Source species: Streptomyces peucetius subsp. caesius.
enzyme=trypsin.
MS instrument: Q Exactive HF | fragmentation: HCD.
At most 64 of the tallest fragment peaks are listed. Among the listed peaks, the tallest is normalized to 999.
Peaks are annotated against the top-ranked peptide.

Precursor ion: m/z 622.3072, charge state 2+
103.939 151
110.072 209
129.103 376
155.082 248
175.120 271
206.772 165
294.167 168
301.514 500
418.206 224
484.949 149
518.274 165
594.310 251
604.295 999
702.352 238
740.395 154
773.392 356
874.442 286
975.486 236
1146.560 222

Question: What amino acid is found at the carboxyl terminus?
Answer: Arginine [R].

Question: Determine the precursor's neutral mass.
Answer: 1242.600 Da, calculated as (m/z − 1.00728) × 2.

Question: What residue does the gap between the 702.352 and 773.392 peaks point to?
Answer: The distance between the peaks is 71.040, which fits the residue mass of alanine (A), 71.037.

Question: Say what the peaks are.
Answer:
175.120: y1+
418.206: y4+
702.352: y7+
773.392: y8+
874.442: y9+
975.486: y10+
1146.560: y12+
155.082: b2+

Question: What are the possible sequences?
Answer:
* PGNTTANAVGADR (99%)

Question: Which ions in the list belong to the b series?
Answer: b2.

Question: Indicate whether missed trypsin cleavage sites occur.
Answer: Missed sites: 0.

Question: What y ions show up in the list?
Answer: y1, y4, y7, y8, y9, y10 and y12.